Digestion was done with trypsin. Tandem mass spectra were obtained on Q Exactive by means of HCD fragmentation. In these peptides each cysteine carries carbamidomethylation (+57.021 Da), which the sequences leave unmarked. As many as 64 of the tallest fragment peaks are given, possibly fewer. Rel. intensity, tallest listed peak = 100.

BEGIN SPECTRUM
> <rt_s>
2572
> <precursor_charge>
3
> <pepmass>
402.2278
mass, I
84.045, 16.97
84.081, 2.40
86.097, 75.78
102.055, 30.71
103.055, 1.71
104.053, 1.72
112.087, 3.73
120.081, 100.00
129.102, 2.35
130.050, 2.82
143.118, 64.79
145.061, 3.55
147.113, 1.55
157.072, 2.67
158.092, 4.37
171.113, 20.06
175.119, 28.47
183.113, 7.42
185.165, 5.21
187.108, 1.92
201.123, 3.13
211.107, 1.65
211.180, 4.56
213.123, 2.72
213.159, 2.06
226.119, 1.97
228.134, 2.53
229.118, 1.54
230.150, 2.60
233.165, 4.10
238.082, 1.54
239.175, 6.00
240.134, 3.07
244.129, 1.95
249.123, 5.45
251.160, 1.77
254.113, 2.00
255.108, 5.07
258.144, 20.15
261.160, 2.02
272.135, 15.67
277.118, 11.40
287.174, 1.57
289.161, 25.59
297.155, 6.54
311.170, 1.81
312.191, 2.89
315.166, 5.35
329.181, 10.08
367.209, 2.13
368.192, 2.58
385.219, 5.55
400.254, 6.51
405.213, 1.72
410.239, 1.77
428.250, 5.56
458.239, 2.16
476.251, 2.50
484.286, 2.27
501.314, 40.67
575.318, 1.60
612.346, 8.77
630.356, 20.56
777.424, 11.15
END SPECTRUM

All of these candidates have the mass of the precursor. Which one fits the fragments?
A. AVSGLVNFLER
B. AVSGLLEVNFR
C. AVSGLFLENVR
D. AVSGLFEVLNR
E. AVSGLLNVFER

D
How many b and y ions does each candidate match? 6 for A, 6 for B, 8 for C, 11 for D and 7 for E.

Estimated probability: 99%
Annotated peaks: 84.045 Imm-E-H2O | 86.097 Imm-L/I | 102.055 Imm-E | 112.087 Imm-R-NH3 | 120.081 Imm-F | 143.118 a2+ | 145.061 internal SG | 158.092 y1-NH3+ | 171.113 b2+ | 175.119 y1+ | 185.165 internal VL-CO | 187.108 internal VS | 201.123 internal EV-CO | 211.107 internal EV-H2O | 213.159 internal VL | 226.119 internal VSG-H2O | 228.134 internal LN | 229.118 internal EV | 230.150 a3+ | 233.165 internal LF-CO | 240.134 b3-H2O+ | 244.129 internal VSG | 249.123 internal FE-CO | 251.160 y4++ | 258.144 b3+ | 261.160 internal LF | 272.135 y2-NH3+ | 277.118 internal FE | 289.161 y2+ | 297.155 b4-H2O+ | 315.166 b4+ | 385.219 y3-NH3+ | 400.254 a5+ | 405.213 internal SGLF | 410.239 b5-H2O+ | 428.250 b5+ | 484.286 y4-NH3+ | 501.314 y4+ | 575.318 b6+ | 612.346 y5-H2O+ | 630.356 y5+ | 777.424 y6+